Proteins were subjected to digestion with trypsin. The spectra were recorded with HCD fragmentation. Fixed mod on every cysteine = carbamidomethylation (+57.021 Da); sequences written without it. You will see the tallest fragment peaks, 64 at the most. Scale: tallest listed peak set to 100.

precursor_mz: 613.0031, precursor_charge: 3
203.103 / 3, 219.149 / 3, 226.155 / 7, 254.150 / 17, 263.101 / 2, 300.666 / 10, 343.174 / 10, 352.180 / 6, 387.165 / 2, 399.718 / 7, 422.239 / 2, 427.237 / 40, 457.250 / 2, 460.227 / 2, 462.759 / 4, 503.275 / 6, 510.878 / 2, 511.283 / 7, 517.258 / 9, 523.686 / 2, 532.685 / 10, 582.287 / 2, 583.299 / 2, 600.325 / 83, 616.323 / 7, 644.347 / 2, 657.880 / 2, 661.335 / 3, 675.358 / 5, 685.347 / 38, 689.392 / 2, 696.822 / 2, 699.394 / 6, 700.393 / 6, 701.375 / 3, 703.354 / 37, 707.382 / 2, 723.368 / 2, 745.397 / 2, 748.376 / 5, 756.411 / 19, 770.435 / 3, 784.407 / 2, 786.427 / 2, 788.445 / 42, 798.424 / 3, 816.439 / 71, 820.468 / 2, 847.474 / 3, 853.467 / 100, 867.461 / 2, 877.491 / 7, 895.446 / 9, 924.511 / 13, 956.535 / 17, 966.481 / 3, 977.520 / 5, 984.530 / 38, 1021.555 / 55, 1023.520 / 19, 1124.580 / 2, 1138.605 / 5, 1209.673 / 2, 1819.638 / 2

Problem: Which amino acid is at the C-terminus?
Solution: R, arginine.

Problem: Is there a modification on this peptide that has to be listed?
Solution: No modifications to list.

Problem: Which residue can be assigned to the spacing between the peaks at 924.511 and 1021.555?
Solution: Gap of 97.044 observed, consistent with residue mass 97.053 for proline (P).

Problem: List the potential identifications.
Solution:
#1 RTMAGVSLPAPGVPAWAR (confident, 99%)

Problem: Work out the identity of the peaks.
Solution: 503.275 = y4; 600.325 = y5; 300.666 = y5^2; 699.394 = y6; 756.411 = y7; 853.467 = y8; 427.237 = y8^2; 924.511 = y9; 462.759 = y9^2; 1021.555 = y10; 511.283 = y10^2; 689.392 = y14^2; 517.258 = b5; 616.323 = b6; 703.354 = b7; 352.180 = b7^2; 816.439 = b8; 457.250 = b9^2; 984.530 = b10; 1138.605 = b12; 583.299 = y5-NH3; 685.347 = b7-H2O; 343.174 = b7-H2O^2; 798.424 = b8-H2O; 399.718 = b8-H2O^2; 675.358 = a7; 788.445 = a8; 956.535 = a10; 254.150 = internal-PGV; 422.239 = internal-PAPGV

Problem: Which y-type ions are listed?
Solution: y4, y5, y6, y7, y8, y9, y10 and y14.

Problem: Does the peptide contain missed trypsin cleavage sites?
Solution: 1: after R1.